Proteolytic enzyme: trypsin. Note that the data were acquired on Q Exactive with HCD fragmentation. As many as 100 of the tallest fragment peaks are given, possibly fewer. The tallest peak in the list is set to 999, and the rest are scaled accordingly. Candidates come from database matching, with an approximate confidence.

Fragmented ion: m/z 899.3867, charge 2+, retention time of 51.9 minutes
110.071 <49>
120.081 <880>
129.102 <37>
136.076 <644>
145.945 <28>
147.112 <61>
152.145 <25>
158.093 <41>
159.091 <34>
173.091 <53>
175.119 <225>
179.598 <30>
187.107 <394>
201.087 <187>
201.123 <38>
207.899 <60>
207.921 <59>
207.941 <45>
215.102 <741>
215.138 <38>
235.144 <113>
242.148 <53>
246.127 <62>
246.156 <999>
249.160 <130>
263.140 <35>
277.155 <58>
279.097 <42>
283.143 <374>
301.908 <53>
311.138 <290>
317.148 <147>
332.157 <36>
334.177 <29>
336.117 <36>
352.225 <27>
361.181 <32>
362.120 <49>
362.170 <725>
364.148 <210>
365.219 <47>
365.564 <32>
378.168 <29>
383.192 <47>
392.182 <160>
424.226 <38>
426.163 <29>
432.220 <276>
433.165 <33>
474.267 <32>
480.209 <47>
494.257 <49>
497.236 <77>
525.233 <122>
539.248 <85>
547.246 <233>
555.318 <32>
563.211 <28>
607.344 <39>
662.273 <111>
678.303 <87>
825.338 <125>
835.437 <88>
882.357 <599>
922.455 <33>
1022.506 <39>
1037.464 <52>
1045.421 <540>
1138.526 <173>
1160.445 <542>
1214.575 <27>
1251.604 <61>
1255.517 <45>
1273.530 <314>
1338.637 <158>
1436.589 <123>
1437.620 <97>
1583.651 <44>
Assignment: DVFYLDYGYDDADAR - 0.99
Modifications: none
Elemental formula: C81H108N18O29
Error: +3.3 ppm
Explained intensity: 76%
Backbone bonds with an ion: 13 of 14
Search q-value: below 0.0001
Fragment ions: [(120.081, "F immonium"), (136.076, "Y immonium"), (158.093, "y1-17"), (175.119, "y1"), (187.107, "a2"), (215.102, "b2"), (246.156, "y2"), (249.160, "internal-YL-28"), (277.155, "internal-YL"), (279.097, "internal-DY"), (283.143, "internal-FY-28"), (311.138, "internal-FY"), (334.177, "a3"), (336.117, "internal-DYG"), (361.181, "y3"), (362.170, "b3"), (392.182, "internal-YLD"), (432.220, "y4"), (433.165, "y8-17^2+"), (497.236, "a4"), (525.233, "b4"), (539.248, "internal-FYLD"), (547.246, "y5"), (662.273, "y6"), (825.338, "y7"), (882.357, "y8"), (1045.421, "y9"), (1160.445, "y10"), (1255.517, "y11-18"), (1273.530, "y11"), (1436.589, "y12"), (1583.651, "y13")]